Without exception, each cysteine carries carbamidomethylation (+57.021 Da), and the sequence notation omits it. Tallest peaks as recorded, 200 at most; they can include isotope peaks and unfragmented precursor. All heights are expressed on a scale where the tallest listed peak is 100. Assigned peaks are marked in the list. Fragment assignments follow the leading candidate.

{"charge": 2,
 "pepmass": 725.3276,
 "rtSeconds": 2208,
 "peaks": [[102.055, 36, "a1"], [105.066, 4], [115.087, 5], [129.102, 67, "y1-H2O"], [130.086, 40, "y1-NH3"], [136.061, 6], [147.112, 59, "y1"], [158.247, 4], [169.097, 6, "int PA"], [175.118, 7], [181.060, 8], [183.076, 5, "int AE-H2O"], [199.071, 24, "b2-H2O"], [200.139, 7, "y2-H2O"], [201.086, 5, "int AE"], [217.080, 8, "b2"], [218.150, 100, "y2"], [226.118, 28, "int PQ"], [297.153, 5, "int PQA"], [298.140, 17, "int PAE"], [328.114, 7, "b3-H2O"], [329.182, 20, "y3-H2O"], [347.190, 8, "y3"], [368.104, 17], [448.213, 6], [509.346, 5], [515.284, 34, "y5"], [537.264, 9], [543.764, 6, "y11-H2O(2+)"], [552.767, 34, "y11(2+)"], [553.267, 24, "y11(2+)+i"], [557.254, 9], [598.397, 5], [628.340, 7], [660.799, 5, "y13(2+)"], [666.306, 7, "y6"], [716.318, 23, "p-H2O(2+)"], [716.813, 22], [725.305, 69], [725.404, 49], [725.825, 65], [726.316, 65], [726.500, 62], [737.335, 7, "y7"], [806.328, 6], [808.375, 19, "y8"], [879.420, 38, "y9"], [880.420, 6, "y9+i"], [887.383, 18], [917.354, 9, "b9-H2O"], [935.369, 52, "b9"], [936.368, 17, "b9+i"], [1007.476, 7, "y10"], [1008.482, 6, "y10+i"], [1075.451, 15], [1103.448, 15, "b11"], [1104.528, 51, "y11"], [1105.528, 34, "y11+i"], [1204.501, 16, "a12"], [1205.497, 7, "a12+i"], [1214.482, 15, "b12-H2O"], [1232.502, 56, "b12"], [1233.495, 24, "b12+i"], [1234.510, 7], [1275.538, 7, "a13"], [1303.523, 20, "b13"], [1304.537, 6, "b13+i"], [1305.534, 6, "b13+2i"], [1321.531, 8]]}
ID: ESEPQAAAEPAEAK with a sodium ion in place of a proton (+21.982 Da); the site is not settled
Conf.: 90%
Other possibilities: none in contention
Measured neutral mass: 1448.641 Da

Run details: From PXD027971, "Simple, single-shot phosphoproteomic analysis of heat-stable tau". Species listed for the study: Macaca mulatta and Rattus norvegicus. Experimental condition: material: dorsolateral prefrontal cortex; time: 25.3 years of age; age group: aged; extract: heat-stable fraction, total lysate (unenriched). Protein digestion was performed with trypsin. The mass spectrometer was Q Exactive.